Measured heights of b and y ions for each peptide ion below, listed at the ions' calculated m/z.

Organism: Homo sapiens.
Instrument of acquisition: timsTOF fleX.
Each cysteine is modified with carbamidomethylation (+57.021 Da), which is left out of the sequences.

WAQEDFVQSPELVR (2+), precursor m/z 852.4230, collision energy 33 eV
386.182 (0.69) (b_3); 515.225 (0.30) (b_4); 613.367 (0.68) (y_5)
630.252 (0.28) (b_5); 700.399 (1.00) (y_6); 828.457 (0.68) (y_7)
927.526 (0.45) (y_8); 1004.447 (0.07) (b_8); 1074.594 (0.33) (y_9)
1091.479 (0.48) (b_9); 1318.664 (0.15) (y_11); 1517.759 (0.08) (y_13)
1529.727 (0.18) (b_13)

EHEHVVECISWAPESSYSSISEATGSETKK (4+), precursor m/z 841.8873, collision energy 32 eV
267.109 (0.16) (b_2); 396.151 (0.07) (b_3); 505.298 (0.06) (y_4)
510.714 (0.12) (b_8++); 533.210 (0.13) (b_4); 567.256 (0.16) (b_9++)
592.330 (0.04) (y_5); 610.772 (0.30) (b_10++); 632.279 (0.07) (b_5)
649.352 (0.08) (y_6); 662.833 (0.14) (y_13++); 703.812 (0.14) (b_11++)
731.347 (0.16) (b_6); 739.330 (0.27) (b_12++); 750.399 (0.14) (y_7)
787.881 (0.09) (y_15++); 860.390 (0.13) (b_7); 895.894 (0.10) (b_15++)
895.918 (0.09) (y_17++); 944.445 (1.00) (y_18++); 950.479 (0.03) (y_9)
979.963 (0.37) (y_19++); 1020.420 (0.09) (b_8); 1073.003 (0.12) (y_20++)
1116.519 (0.32) (y_21++); 1133.504 (0.13) (b_9); 1173.061 (0.09) (y_22++)
1406.616 (0.16) (b_11); 1477.653 (0.02) (b_12); 1661.786 (0.08) (y_16)

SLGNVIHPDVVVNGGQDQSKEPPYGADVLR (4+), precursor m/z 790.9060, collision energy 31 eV
471.256 (0.22) (b_5); 494.267 (0.88) (y_9++); 516.777 (0.63) (b_10++)
566.311 (0.51) (b_11++); 584.340 (0.86) (b_6); 622.835 (0.57) (y_11++)
630.357 (0.31) (y_6); 672.867 (0.71) (b_13++); 729.889 (1.00) (b_15++)
730.381 (0.87) (y_13++); 787.894 (0.47) (y_14++); 793.420 (0.48) (y_7)
851.431 (0.36) (b_17++); 890.473 (0.12) (y_8); 908.945 (0.10) (y_17++)
915.461 (0.85) (b_18++); 965.966 (0.50) (y_18++); 987.526 (0.30) (y_9)
1015.500 (0.52) (y_19++); 1032.547 (0.35) (b_10); 1087.545 (0.59) (b_21++)
1131.616 (0.60) (b_11)

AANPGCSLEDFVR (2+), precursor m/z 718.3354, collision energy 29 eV
411.199 (0.97) (b_5); 421.256 (0.60) (y_3); 536.283 (0.45) (y_4)
571.229 (0.61) (b_6); 658.261 (0.56) (b_7); 665.325 (0.63) (y_5)
771.345 (0.41) (b_8); 865.441 (1.00) (y_7); 1025.472 (0.49) (y_8)
1082.494 (0.63) (y_9); 1162.483 (0.62) (b_11); 1179.546 (0.59) (y_10)
1293.589 (0.28) (y_11)

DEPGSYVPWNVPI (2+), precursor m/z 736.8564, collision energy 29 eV
229.155 (0.42) (y_2); 328.223 (0.46) (y_3); 442.266 (0.42) (y_4)
486.183 (0.42) (b_5); 649.246 (0.42) (b_6); 725.398 (1.00) (y_6)
748.315 (0.81) (b_7); 824.466 (0.29) (y_7); 845.368 (0.25) (b_8)
987.530 (0.57) (y_8); 1031.447 (0.18) (b_9); 1131.583 (0.20) (y_10)
1145.490 (0.13) (b_10); 1228.636 (0.17) (y_11); 1244.558 (0.42) (b_11)

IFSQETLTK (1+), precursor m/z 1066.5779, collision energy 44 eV
348.192 (0.51) (b_3); 462.292 (0.86) (y_4); 591.335 (0.69) (y_5)
605.293 (0.52) (b_5); 706.341 (1.00) (b_6); 719.393 (0.41) (y_6)
806.425 (0.98) (y_7); 819.425 (0.90) (b_7); 953.494 (0.11) (y_8)

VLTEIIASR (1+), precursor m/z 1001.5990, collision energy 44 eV
443.250 (0.96) (b_4); 556.334 (1.00) (b_5); 559.356 (0.67) (y_5)
669.418 (0.50) (b_6); 827.487 (1.00) (b_8)

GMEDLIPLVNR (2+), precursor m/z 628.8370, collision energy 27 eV
546.223 (0.31) (b_5); 598.367 (1.00) (y_5); 659.307 (0.19) (b_6)
711.451 (0.19) (y_6); 824.535 (0.25) (y_7); 939.562 (0.19) (y_8)
1068.605 (0.12) (y_9)

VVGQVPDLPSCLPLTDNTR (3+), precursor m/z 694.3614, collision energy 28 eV
199.144 (0.30) (b_2); 276.167 (0.48) (y_2); 384.224 (0.50) (b_4)
408.714 (1.00) (y_7++); 483.293 (0.12) (b_5); 545.271 (0.44) (y_9++)
606.284 (0.66) (y_5); 637.314 (0.22) (y_11++); 693.856 (0.61) (y_12++)
695.372 (0.23) (b_7); 719.368 (0.18) (y_6); 799.896 (0.46) (y_14++)
808.456 (0.44) (b_8); 816.421 (0.86) (y_7); 849.430 (0.52) (y_15++)
905.509 (0.08) (b_9); 929.505 (0.26) (y_8); 941.970 (0.29) (y_17++)
1089.536 (0.10) (y_9); 1152.572 (0.11) (b_11); 1176.568 (0.32) (y_10)
1265.656 (0.31) (b_12); 1273.620 (0.15) (y_11)

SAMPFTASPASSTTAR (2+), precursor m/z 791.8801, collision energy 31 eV
290.117 (0.30) (b_3); 387.170 (0.66) (b_4); 448.251 (0.34) (y_4)
534.238 (1.00) (b_5); 535.283 (0.60) (y_5); 622.315 (0.53) (y_6)
635.286 (0.48) (b_6); 693.353 (0.38) (y_7); 706.323 (0.76) (b_7)
790.405 (0.08) (y_8); 793.355 (0.36) (b_8); 877.437 (0.82) (y_9)
948.474 (0.90) (y_10); 1048.477 (0.55) (b_11); 1049.522 (0.30) (y_11)
1196.591 (0.31) (y_12); 1293.643 (0.43) (y_13); 1424.684 (0.44) (y_14)

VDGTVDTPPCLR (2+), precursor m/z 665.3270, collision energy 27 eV
272.124 (0.35) (b_3); 373.172 (0.64) (b_4); 472.240 (0.27) (b_5)
545.286 (0.25) (y_4); 587.267 (0.35) (b_6); 642.339 (1.00) (y_5)
688.315 (0.17) (b_7); 743.387 (0.27) (y_6); 858.414 (0.61) (y_7)
957.482 (0.39) (y_8); 1058.530 (0.16) (y_9); 1115.551 (0.17) (y_10)